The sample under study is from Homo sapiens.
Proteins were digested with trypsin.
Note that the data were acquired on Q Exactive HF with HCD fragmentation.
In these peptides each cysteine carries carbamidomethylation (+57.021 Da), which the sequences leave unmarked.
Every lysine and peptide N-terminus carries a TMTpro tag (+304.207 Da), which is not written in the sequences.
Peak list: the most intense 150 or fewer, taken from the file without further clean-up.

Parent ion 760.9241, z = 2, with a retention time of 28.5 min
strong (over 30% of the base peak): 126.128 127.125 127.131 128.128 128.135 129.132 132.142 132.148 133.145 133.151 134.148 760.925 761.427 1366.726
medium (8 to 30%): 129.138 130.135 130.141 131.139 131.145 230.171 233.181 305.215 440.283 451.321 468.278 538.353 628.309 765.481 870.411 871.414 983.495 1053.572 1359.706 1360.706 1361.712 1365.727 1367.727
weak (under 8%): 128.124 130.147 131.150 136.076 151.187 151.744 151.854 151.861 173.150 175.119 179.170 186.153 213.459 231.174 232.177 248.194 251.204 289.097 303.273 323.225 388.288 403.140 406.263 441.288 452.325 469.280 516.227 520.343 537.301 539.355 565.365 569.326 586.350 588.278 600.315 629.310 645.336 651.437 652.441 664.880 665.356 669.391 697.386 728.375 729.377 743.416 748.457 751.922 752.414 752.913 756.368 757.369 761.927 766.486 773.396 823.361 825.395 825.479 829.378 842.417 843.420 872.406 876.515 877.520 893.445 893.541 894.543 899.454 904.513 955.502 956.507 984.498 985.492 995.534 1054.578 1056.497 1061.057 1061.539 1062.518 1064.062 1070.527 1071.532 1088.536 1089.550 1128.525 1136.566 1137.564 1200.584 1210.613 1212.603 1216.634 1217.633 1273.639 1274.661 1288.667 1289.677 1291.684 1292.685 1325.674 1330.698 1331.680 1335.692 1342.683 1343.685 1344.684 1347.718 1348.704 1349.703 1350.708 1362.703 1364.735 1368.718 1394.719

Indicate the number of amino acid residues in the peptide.
7 residues.

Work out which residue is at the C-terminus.
K, that is, lysine.

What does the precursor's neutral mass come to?
1519.834 Da. Working: subtract the proton mass 1.00728 from the m/z, then multiply by 2.

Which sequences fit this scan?
YCQNISK
Match confidence: secure, 99%
Also possible: nothing close

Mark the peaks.
y1 +K 451.321
y2 +S 538.353
y3 +I 651.437
y4 +N 765.481
y5 +Q 893.541
y6 +C 1053.572
b1 +Y 468.278
b2 +C 628.309
b3 +Q 756.368
b4 +N 870.411
b5 +I 983.495
b6 +S 1070.527
y2-H2O 520.343
y4-NH3 748.457
y5-NH3 876.515
a1 440.283
a2 600.315
a3 728.375
a4 842.417
a5 955.502
parent-H2O^2 751.922
parent-NH3^2 752.414
parent^2 760.925
int(CQN) 403.140
int(CQNI) 516.227
imm. Y 136.076
cleaved tag 305.215
reporter 126.128
reporter 127.125
reporter 127.131
reporter 128.124
reporter 128.128
reporter 128.135
reporter 129.132
reporter 129.138
reporter 130.135
reporter 130.141
reporter 130.147
reporter 131.139
reporter 131.145
reporter 131.150
reporter 132.142
reporter 132.148
reporter 133.145
reporter 133.151
reporter 134.148
a1 isotope 441.288
y1 isotope 452.325
b1 isotope 469.280
y2 isotope 539.355
b2 isotope 629.310
y3 isotope 652.441
a3 isotope 729.377
parent-NH3^2 isotope 752.913
b3 isotope 757.369
parent^2 isotope 761.427
parent^2 2nd isotope 761.927
y4 isotope 766.486
a4 isotope 843.420
b4 isotope 871.414
y5-NH3 isotope 877.520
y5 isotope 894.543
a5 isotope 956.507
b5 isotope 984.498
y6 isotope 1054.578
b6 isotope 1071.532

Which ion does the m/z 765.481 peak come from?
m/z 765.481 = y4; the last 4 residues (NISK), charge 1+.

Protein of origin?
ATP-dependent DNA helicase Q1 (RECQL, P46063), residues 446 to 452.